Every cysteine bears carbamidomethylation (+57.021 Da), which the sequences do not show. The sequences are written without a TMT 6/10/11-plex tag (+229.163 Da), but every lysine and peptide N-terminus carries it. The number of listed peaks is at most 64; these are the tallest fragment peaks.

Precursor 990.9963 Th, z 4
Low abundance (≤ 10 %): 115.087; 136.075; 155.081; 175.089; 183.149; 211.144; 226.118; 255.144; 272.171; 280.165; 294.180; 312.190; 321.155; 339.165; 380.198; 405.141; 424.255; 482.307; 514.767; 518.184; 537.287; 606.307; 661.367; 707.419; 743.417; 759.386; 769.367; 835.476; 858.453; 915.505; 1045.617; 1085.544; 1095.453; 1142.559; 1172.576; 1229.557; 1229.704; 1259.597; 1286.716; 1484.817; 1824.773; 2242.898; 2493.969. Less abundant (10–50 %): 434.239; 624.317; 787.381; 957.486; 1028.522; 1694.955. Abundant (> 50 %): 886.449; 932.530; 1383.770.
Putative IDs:
* GSYSYVAAGSSGNDYDLMAQPITPGPSIPGAPQPIPR, 0.99
Elemental formula: C173[13C]4H271N44[15N]O56S; Intensity explained: 92%; Bonds covered: 20 of 36; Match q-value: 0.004; Protein: Lysine-specific histone demethylase 1A (KDM1A, O60341); Neutral mass: 3959.956 Da; Residues whose order the peaks leave open: G1-Y3, G12-Q20, P21-I22, P26-S27, G30-A31, P32-Q33, P34-I35, P36-R37
Fragment annotation: 272.171: y2 +PR; 482.307: y4 +PI; 707.419: y6 +PQ; 835.476: y8 +GA; 932.530: y9 +P; 1045.617: y10 +I; 1229.704: y12 +PS; 1286.716: y13 +G; 1383.770: y14 +P; 1484.817: y15 +T; 1694.955: y17 +PI; 537.287: b3 +GSY; 624.317: b4 +S; 787.381: b5 +Y; 886.449: b6 +V; 957.486: b7 +A; 1028.522: b8 +A; 1085.544: b9 +G; 1172.576: b10 +S; 1259.597: b11 +S; 255.144: y2-17; 915.505: y9-17; 606.307: b4-18; 769.367: b5-18; 759.386: a5; 858.453: a6; 155.081: int PG; 183.149: int PI-28; 211.144: int PI; 226.118: int QP; 294.180: int PIT-18; 312.190: int PIT; 339.165: int PGPS; 136.075: immonium Y

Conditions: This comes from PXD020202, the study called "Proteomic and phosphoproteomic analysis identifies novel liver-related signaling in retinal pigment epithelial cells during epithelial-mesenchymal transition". The biological source of the sample is Homo sapiens. Recorded for this sample: strain: hiPSC-derived retinal pigment epithelium (from IMR-90 fibroblast iPSCs); material: cells. The protease here was trypsin. Measured on Q Exactive. The peak lists were processed by MaxQuant, which moves fragments of known charge to their 1+ m/z.